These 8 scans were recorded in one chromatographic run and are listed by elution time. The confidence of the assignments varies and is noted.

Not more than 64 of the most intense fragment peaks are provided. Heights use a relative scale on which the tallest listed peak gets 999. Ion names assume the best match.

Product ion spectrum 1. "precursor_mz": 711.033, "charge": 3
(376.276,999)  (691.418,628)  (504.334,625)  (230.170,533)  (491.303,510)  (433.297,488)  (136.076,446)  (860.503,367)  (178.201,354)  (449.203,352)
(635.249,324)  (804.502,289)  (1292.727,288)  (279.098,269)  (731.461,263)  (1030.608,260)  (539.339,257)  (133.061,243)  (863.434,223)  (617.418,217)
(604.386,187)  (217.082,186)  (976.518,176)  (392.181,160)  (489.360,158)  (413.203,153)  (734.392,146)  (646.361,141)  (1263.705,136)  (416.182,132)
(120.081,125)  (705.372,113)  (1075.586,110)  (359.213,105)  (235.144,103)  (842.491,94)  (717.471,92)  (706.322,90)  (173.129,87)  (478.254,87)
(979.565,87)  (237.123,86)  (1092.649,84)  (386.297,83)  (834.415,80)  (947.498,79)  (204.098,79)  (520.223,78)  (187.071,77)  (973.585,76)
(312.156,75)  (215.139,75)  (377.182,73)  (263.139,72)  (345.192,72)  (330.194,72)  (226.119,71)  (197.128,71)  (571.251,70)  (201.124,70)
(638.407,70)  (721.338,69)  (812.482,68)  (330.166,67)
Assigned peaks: 376.276 = y1; 691.418 = y4; 230.170 = whole tag; 491.303 = y2; 136.076 = immonium Y; 635.249 = int(PAGFM(ox)D); 804.502 = y5; 604.386 = y3; 217.082 = b2; 413.203 = b4-H2O; 120.081 = immonium F; 520.223 = int(PAGFM(ox)); 312.156 = b3-H2O; 226.119 = int(PAG); 330.166 = b3
Sequence: TDITYPAGFM(ox)DVISIDK(tmt) (highly likely)

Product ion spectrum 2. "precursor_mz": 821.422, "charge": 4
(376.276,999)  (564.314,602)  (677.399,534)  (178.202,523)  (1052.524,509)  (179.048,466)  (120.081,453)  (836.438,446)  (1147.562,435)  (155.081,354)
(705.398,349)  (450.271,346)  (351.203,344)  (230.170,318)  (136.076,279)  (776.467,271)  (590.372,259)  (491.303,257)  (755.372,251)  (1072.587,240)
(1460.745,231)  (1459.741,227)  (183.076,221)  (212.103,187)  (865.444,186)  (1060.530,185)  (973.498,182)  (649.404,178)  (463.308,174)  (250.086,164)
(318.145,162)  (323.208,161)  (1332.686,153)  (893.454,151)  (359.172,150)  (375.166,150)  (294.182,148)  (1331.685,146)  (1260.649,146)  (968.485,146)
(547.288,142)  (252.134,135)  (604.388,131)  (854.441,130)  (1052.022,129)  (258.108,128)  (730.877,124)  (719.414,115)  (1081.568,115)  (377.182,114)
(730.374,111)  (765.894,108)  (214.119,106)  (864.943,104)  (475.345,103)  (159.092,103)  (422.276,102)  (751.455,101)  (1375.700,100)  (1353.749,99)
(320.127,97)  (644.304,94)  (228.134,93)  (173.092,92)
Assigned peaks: 376.276 = y1; 564.314 = int(PPGVVN); 120.081 = immonium F; 836.438 = y5; 1147.562 = y8; 155.081 = int(PG); 705.398 = y4; 450.271 = int(PPGVV); 351.203 = int(PPGV); 230.170 = whole tag; 136.076 = immonium Y; 590.372 = y3; 491.303 = y2; 755.372 = b8; 1460.745 = y12 13C; 1459.741 = y12; 183.076 = b2-H2O; 865.444 = y15²⁺ 13C; 1060.530 = y7; 973.498 = y6; 318.145 = int(PGY); 1332.686 = y10 13C; 893.454 = y16²⁺; 375.166 = int(PGYG); 1331.685 = y10; 1260.649 = y9; 968.485 = b10; 252.134 = int(PPG); 854.441 = b9; 1052.022 = y19²⁺; 258.108 = b3; 730.877 = y12²⁺ 13C; 1081.568 = b11; 730.374 = y12²⁺; 765.894 = y13²⁺; 214.119 = int(VN); 864.943 = y15²⁺; 228.134 = int(NI); 173.092 = a2
Sequence: EAGFPPGVVNIVPGYGPTAGAAISSHMDVDK(tmt) (almost certain)

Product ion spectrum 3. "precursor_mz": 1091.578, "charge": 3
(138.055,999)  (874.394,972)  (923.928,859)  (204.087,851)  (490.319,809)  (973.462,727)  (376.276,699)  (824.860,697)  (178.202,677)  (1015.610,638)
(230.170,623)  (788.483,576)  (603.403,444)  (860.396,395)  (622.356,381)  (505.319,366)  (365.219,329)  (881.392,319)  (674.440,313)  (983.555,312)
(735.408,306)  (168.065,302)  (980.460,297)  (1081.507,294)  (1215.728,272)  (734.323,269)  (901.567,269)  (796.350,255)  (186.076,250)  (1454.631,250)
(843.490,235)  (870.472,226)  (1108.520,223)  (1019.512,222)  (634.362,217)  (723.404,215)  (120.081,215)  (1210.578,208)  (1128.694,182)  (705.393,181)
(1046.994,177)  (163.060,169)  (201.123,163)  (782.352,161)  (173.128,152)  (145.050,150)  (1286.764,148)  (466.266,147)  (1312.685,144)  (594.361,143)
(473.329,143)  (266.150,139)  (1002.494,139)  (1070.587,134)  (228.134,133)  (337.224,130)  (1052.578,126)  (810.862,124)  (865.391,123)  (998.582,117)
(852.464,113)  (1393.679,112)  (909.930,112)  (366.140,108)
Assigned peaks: 490.319 = y2; 376.276 = y1; 1015.610 = y7; 230.170 = whole tag; 788.483 = y5; 603.403 = y3; 365.219 = int(VPPA); 674.440 = y4; 1215.728 = y9; 901.567 = y6; 723.404 = b8; 120.081 = immonium F; 1128.694 = y8; 705.393 = b8-H2O; 201.123 = b2; 173.128 = a2; 1286.764 = y10; 466.266 = b5; 266.150 = int(PPA); 1070.587 = b11; 1052.578 = b11-H2O; 998.582 = y7-NH3
Sequence: TVPPAVTGVTFLSGGQSEEEASINLNAINK(tmt) (highly likely)

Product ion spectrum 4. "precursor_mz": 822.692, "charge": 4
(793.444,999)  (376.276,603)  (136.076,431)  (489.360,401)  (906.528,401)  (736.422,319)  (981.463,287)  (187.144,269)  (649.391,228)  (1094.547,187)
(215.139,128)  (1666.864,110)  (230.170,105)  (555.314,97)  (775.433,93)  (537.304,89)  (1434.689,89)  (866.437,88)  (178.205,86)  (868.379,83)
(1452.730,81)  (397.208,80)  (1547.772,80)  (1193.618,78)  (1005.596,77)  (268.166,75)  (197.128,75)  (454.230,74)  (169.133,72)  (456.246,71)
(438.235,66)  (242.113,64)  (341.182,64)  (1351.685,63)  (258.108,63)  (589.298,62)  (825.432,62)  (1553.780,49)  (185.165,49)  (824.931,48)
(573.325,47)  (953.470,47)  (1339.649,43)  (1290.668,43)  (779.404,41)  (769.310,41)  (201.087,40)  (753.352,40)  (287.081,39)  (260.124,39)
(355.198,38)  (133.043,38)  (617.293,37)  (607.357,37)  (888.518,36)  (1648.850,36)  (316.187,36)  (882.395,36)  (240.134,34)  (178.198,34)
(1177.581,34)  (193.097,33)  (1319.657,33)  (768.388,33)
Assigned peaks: 793.444 = y5; 376.276 = y1; 136.076 = immonium Y; 489.360 = y2; 906.528 = y6; 736.422 = y4; 187.144 = a2; 649.391 = y3; 215.139 = b2; 1666.864 = b17; 230.170 = whole tag; 555.314 = b6-H2O; 775.433 = y5-H2O; 397.208 = int(PVAE); 1005.596 = y7; 268.166 = int(PVA); 197.128 = b2-H2O; 454.230 = int(PVAEG); 456.246 = b5-H2O; 242.113 = int(TGT-H2O); 258.108 = int(AEG); 825.432 = b17-H2O²⁺ 13C; 1553.780 = b16; 824.931 = b17-H2O²⁺; 573.325 = b6; 201.087 = int(AE); 260.124 = int(TGT); 355.198 = b4-H2O; 133.043 = immonium C(cam); 617.293 = int(PVAEGY); 888.518 = y6-H2O; 1648.850 = b17-H2O; 316.187 = b3; 768.388 = b16-H2O²⁺
Sequence: TLTGTVIDSGDGVTHVIPVAEGYVIGSC(cam)IK(tmt) (highly likely)

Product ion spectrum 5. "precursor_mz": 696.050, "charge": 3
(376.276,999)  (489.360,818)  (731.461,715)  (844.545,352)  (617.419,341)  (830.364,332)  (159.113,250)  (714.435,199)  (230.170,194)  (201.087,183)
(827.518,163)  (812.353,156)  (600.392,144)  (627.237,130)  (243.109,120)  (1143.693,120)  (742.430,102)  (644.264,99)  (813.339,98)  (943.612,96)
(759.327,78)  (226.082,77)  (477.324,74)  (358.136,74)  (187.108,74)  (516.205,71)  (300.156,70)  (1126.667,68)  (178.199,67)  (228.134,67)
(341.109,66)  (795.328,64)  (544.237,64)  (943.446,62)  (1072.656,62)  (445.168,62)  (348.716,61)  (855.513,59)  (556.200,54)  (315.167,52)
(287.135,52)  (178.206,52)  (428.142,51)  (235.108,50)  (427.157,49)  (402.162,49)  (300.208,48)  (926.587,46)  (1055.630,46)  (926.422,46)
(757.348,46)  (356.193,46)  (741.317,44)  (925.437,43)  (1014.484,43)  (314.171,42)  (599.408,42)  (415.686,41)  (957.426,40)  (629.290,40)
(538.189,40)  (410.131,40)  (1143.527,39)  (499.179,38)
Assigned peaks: 376.276 = y1; 489.360 = y2; 731.461 = y4; 844.545 = y5; 617.419 = y3; 830.364 = b8; 159.113 = a2; 714.435 = y4-NH3; 230.170 = whole tag; 201.087 = int(AE); 827.518 = y5-NH3; 812.353 = b8-H2O; 600.392 = y3-NH3; 243.109 = int(QN); 1143.693 = y8; 813.339 = b8-NH3; 943.612 = y6; 759.327 = b7; 358.136 = int(QND); 187.108 = b2; 300.156 = int(AEV); 1126.667 = y8-NH3; 228.134 = int(VQ); 544.237 = b5; 943.446 = b9; 1072.656 = y7; 445.168 = int(QNDS); 315.167 = b3; 287.135 = int(SQA); 402.162 = int(DSQA); 926.587 = y6-NH3; 1055.630 = y7-NH3; 926.422 = b9-NH3; 356.193 = int(LNQ); 741.317 = b7-H2O; 925.437 = b9-H2O; 1014.484 = b10; 314.171 = int(LAE); 599.408 = y3-H2O; 1143.527 = b11
Sequence: SVQNDSQALAEVLNQLK(tmt) (almost certain)

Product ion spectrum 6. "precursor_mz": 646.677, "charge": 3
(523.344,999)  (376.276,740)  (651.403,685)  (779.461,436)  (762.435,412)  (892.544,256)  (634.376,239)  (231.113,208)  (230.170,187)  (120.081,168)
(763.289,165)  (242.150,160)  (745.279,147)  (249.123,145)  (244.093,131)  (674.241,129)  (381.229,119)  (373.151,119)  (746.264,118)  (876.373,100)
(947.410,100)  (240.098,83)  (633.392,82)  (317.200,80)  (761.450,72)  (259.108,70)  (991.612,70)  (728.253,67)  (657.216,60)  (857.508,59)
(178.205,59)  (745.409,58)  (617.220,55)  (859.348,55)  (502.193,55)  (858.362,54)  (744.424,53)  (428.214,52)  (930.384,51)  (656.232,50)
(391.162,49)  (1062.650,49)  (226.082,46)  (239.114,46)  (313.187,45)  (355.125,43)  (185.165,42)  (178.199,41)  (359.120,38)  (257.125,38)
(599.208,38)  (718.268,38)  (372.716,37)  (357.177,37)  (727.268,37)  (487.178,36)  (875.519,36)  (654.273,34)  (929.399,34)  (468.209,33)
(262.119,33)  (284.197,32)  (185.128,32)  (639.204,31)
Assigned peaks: 523.344 = y2; 376.276 = y1; 651.403 = y3; 779.461 = y4; 762.435 = y4-NH3; 892.544 = y5; 634.376 = y3-NH3; 230.170 = whole tag; 120.081 = immonium F; 763.289 = b7; 242.150 = int(LQ); 745.279 = b7-H2O; 249.123 = a2; 244.093 = int(NE); 674.241 = b6-H2O; 373.151 = b3-H2O; 746.264 = b7-NH3; 876.373 = b8; 947.410 = b9; 633.392 = y3-H2O; 761.450 = y4-H2O; 259.108 = b2-H2O; 991.612 = y6; 617.220 = b5-H2O; 859.348 = b8-NH3; 502.193 = b4-H2O; 858.362 = b8-H2O; 930.384 = b9-NH3; 391.162 = b3; 1062.650 = y7; 226.082 = int(NE-H2O); 313.187 = int(GALA); 359.120 = int(NED); 257.125 = int(QQ); 357.177 = int(DGAL); 875.519 = y5-NH3; 929.399 = b9-H2O; 262.119 = int(FN); 284.197 = int(LAV); 185.128 = int(AL)
Sequence: EFNEDGALAVLQQFK(tmt) (almost certain)

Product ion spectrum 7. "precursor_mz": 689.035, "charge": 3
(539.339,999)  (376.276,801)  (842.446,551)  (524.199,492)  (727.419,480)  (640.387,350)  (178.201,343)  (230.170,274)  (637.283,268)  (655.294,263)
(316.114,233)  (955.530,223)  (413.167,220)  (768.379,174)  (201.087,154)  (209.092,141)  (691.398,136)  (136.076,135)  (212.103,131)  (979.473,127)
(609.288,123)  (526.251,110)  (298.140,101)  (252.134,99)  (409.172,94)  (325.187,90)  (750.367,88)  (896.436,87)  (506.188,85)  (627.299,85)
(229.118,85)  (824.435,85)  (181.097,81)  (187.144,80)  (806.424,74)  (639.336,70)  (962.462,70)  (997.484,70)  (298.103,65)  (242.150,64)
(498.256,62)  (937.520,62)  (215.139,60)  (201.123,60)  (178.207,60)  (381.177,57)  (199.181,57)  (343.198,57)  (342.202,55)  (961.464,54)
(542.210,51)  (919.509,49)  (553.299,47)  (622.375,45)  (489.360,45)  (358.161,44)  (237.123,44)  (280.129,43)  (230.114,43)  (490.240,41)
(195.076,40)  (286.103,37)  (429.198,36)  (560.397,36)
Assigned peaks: 539.339 = y2; 376.276 = y1; 842.446 = y5; 524.199 = b5-H2O; 727.419 = y4; 640.387 = y3; 230.170 = whole tag; 637.283 = b6-H2O; 655.294 = b6; 316.114 = int(AED); 955.530 = y6; 413.167 = int(PAED); 768.379 = b7; 201.087 = int(AE); 209.092 = b2-H2O; 136.076 = immonium Y; 212.103 = int(QT-H2O); 979.473 = b9-H2O; 526.251 = int(PAEDI); 298.140 = b3; 409.172 = b4-H2O; 325.187 = int(LQT-H2O); 750.367 = b7-H2O; 896.436 = b8; 627.299 = a6; 229.118 = int(DI); 824.435 = y5-H2O; 187.144 = int(TL-CO); 639.336 = int(PAEDIL); 997.484 = b9; 298.103 = int(AED-H2O); 242.150 = int(LQ); 937.520 = y6-H2O; 215.139 = int(TL); 201.123 = int(DI-CO); 343.198 = int(LQT); 342.202 = int(DIL); 542.210 = b5; 622.375 = y3-H2O; 358.161 = int(EDI); 280.129 = b3-H2O; 230.114 = int(QT); 429.198 = int(AEDI)
Sequence: EPAEDILQTLLDSTYK(tmt) (almost certain)

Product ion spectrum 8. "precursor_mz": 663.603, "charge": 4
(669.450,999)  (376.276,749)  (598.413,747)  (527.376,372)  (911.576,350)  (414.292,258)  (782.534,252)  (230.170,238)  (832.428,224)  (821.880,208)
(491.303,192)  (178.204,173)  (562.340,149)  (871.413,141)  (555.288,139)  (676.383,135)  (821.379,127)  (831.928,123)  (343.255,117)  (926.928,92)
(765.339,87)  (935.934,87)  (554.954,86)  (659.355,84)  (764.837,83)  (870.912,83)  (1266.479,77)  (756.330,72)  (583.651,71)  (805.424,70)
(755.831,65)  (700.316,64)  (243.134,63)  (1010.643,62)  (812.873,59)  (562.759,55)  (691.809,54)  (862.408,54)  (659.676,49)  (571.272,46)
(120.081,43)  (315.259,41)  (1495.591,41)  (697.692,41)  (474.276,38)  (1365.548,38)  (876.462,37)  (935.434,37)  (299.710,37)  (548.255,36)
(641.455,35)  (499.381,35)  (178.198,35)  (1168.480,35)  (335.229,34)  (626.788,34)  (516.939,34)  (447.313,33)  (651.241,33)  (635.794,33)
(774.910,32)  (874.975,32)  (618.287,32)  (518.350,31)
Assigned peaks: no assignments
Sequence: unknown

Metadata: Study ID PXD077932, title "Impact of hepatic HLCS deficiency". The sample was obtained from Mus musculus. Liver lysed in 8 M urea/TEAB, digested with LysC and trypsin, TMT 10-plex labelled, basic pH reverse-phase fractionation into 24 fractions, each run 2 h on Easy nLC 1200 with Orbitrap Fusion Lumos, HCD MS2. Conditions of this sample: run type: fraction series; material: liver; genotype: Hlcs floxed; time: 24 h fasted; tmt mix: eGFP-injected control and iCre-injected Hlcs liver knockout; fraction: 2. Peptides were generated by digestion with trypsin. MS instrument: Orbitrap Fusion Lumos | fragmentation: HCD.